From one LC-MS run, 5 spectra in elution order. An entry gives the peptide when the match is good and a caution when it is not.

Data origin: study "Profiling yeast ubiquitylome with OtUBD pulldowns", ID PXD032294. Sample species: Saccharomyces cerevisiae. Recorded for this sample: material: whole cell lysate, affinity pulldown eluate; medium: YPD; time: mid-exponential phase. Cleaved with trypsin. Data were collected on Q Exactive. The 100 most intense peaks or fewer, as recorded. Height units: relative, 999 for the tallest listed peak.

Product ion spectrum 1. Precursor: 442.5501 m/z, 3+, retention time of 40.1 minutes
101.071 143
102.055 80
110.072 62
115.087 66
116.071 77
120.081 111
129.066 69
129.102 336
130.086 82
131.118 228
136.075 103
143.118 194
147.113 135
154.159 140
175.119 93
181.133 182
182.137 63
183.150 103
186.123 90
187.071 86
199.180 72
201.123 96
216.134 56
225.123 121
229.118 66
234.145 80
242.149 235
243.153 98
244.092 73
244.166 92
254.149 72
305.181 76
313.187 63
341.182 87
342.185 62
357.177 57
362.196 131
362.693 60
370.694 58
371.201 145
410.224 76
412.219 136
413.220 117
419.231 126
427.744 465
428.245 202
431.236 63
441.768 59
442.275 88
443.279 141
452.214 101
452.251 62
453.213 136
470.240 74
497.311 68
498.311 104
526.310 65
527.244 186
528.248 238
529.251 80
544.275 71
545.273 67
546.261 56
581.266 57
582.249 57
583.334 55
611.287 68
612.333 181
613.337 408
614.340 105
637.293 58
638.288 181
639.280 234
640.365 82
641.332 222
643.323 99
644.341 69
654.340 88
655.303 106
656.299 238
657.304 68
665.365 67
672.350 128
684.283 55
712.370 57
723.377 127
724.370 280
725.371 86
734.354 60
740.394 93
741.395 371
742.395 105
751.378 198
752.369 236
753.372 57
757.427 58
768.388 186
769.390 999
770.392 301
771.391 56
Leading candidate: KN(deam)DQSSNVFASK [about even, 60%]; or KNDQSSN(deam)VFASK [less likely, 10%]; or KNDQ(deam)SSNVFASK [less likely, 5%]
Ions assigned (first sequence): imm(Q) 101.071, imm(F) 120.081, y1-H2O 129.102, y1-NH3 130.086, y1 147.113, a2 216.134, y2 234.145, y3 305.181, y4 452.251, b11-H2O²⁺ 581.266, y6 665.365

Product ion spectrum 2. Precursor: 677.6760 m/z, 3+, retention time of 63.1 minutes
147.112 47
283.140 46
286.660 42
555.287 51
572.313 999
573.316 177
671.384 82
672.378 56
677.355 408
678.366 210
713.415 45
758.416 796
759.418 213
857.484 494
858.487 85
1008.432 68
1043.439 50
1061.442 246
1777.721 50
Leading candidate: EKASN(deam)GASNSNIVSVPTGAAR [more likely than not, 65%]; or EKASNGASN(deam)SNIVSVPTGAAR [less likely, 15%]; or EKASNGASNSN(deam)IVSVPTGAAR [less likely, 10%]
Ions assigned (first sequence): y6²⁺ 286.660, y6-NH3 555.287, y6 572.313, y6 isotope 573.316, y7 671.384, y8 758.416, y8 isotope 759.418, y9 857.484, y9 isotope 858.487, b11-H2O 1043.439, b11 1061.442

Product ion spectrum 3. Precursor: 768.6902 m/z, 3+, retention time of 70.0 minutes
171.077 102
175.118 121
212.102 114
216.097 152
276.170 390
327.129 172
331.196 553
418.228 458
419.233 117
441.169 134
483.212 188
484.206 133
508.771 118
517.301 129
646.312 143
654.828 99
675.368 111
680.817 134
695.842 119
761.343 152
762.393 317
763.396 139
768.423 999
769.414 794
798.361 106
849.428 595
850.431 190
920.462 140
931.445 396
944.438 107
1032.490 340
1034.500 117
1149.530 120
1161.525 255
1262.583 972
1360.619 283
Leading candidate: NTN(deam)GISLDQPNDNASSSAVSPSK [highly likely, 85%]
Elemental formula: C92H150N28O41
Intensity explained: 47%
Ions assigned: internal PN 212.102, b2 216.097, internal PND 327.129, y3 331.196, y4 418.228, y4 isotope 419.233, internal PNDN 441.169, b5-H2O 483.212, b5-NH3 484.206, y5 517.301, y7 675.368, y14²⁺ 680.817, y8 762.393, y8 isotope 763.396, b8-H2O 798.361, y9 849.428, y9 isotope 850.431, y10 920.462, b9 944.438, y11 1034.500, y12 1149.530, y14 1360.619

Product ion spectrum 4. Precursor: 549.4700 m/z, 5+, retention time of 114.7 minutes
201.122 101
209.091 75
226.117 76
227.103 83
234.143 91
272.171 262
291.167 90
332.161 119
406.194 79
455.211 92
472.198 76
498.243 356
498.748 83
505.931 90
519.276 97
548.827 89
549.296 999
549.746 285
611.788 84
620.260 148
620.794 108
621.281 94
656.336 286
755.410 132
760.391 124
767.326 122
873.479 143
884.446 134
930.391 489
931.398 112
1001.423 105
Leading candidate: NKSDELHLDTSYLDVQEVHIDGSK isolated at M+1 [highly likely, 85%]
Elemental formula: C117H184N32O44
Intensity explained: 31%
Ions assigned: b2-NH3 226.117, y2 234.143, y3 291.167, y4 406.194, y9-NH3²⁺ 498.243, y9-NH3²⁺ isotope 498.748, y5 519.276, b11-H2O²⁺ 611.788, b11²⁺ 620.794, y6 656.336, y7 755.410, y8 884.446

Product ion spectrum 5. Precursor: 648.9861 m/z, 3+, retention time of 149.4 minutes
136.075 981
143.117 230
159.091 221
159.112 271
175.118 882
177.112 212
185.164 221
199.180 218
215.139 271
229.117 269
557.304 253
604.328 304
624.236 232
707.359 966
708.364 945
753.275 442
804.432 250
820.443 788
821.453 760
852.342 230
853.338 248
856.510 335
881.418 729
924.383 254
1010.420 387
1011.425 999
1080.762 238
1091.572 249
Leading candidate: RFFQQIISAVEYC(mmts)HR isolated at M+2 [almost certain, 99%]
Elemental formula: C87H131N25O22S2
Intensity explained: 66%
Ions assigned: imm(Y) 136.075, y1 175.118, internal VE 229.117, y4 624.236, b5 707.359, b5 isotope 708.364, y5 753.275, b6 820.443, b6 isotope 821.453, y6 852.342, y6 isotope 853.338, y8 1010.420, y8 isotope 1011.425